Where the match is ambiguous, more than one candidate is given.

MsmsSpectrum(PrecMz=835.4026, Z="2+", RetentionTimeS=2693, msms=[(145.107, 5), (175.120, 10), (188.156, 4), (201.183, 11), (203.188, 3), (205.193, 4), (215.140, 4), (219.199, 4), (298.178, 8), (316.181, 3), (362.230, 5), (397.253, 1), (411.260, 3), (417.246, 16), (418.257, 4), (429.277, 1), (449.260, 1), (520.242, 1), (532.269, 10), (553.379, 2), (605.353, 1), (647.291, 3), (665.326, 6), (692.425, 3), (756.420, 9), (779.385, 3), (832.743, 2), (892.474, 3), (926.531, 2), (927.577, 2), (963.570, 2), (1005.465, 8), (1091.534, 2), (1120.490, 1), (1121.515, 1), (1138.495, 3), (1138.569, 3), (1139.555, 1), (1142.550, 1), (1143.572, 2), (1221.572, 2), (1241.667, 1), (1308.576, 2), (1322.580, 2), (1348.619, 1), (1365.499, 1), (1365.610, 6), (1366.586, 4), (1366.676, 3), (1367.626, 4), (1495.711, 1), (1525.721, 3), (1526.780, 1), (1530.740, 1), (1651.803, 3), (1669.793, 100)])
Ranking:
1. [+304.2054]-GSTDNLMDDIER, probability 0.99
Chemical formula: C60[13C]7H112N19[15N]O27S; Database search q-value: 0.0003; Protein's organism: Homo sapiens; Precursor neutral mass: 1668.791 Da; Order not shown by the fragments: I10-E11
Annotated peaks: 175.120: y1 | 362.230: b1 | 417.246: y3 | 449.260: b2 | 532.269: y4 | 647.291: y5 | 779.385: b5 | 892.474: b6 | 1005.465: y8 | 1120.490: y9 | 1121.515: b8-NH3 | 1308.576: y11 | 1348.619: b10-H2O | 1495.711: b11 | 1669.793: parent

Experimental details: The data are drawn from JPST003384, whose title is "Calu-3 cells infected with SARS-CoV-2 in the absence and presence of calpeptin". Species of origin: Homo sapiens. Sample conditions: strain: Calu-3; material: cells. The proteins underwent trypsin digestion. Note that the instrument was TripleTOF 5600.